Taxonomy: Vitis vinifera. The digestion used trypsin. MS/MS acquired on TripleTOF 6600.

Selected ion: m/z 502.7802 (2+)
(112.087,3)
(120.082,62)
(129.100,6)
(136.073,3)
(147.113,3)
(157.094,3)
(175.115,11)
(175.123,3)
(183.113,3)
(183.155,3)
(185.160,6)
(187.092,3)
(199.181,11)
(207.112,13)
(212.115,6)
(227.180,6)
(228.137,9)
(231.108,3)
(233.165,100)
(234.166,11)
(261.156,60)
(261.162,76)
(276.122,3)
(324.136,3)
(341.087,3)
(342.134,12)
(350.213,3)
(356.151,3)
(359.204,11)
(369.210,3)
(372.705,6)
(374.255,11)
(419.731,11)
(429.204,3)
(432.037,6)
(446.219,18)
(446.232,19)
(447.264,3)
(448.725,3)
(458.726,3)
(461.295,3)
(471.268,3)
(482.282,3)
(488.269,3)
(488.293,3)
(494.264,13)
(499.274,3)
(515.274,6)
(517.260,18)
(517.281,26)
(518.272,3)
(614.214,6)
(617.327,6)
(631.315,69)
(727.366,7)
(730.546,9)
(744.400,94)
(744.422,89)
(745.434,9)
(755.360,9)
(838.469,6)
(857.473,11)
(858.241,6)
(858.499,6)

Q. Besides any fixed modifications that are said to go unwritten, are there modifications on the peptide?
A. Negative.

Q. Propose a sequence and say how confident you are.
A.
1. FLLNASPSR [99%]

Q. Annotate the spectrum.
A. 233.165 = a2+; 744.400 = y7+; 261.162 = b2+; 631.315 = y6+; 120.082 = F immonium; 517.281 = y5+; 446.232 = y4+; 494.264 = prec-NH3++; 175.115 = y1+; 199.181 = int. LL-CO; 234.166 = a2+ 13C; 359.204 = y3+; 374.255 = b3+; 857.473 = y8+; 228.137 = int. LN; 727.366 = y7-NH3+; 227.180 = int. LL; 372.705 = y7++; 112.087 = R-NH3 immonium; 429.204 = y4-NH3+; 471.268 = b4-NH3+; 488.293 = b4+; 499.274 = y5-H2O+